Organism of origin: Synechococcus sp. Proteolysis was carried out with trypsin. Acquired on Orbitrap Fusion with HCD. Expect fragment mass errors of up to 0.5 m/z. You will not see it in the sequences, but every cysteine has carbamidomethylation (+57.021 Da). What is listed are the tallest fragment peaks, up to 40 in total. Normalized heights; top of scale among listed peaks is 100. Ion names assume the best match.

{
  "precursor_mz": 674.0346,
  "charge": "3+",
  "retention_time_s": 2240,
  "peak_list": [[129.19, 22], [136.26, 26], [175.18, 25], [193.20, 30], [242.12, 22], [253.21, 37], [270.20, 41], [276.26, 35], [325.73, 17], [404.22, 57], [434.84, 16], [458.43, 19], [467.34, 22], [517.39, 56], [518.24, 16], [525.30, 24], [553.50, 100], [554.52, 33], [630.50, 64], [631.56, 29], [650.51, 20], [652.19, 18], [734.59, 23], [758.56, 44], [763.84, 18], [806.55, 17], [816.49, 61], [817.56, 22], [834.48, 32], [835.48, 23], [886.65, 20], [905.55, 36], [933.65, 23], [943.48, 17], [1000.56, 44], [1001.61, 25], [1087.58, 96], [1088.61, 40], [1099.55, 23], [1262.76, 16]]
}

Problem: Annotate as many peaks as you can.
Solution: y1 +R 175.18, y2 +T 276.26, y3 +Q 404.22, y4 +L 517.39, y5 +L 630.50, y6 +Q 758.56, y7 +Q 886.65, y8 +G 943.48, y9 +G 1000.56, y10 +S 1087.58, y14 2+ 734.59, b2 +LR 270.20, b5 +PGE 553.50, b6 +P 650.51, b6 2+ 325.73, b8 +PS 834.48, b9 +V 933.65, b9 2+ 467.34, b13 1262.76, b2-NH3 253.21, b8-H2O 816.49, b9-H2O 2+ 458.43, a5 525.30, a8 806.55, y4 13C 518.24, b5 13C 554.52, y5 13C 631.56, b8-H2O 13C 817.56, y9 13C 1001.61, y10 13C 1088.61

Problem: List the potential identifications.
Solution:
1. LRPGEPPSVSGGQQLLQTR | confident, 99%

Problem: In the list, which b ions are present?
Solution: b2, b5, b6, b8, b9 and b13.

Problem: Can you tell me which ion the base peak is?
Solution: m/z 553.50 is identified as b5, representing the first 5 residues (LRPGE), charge 1+.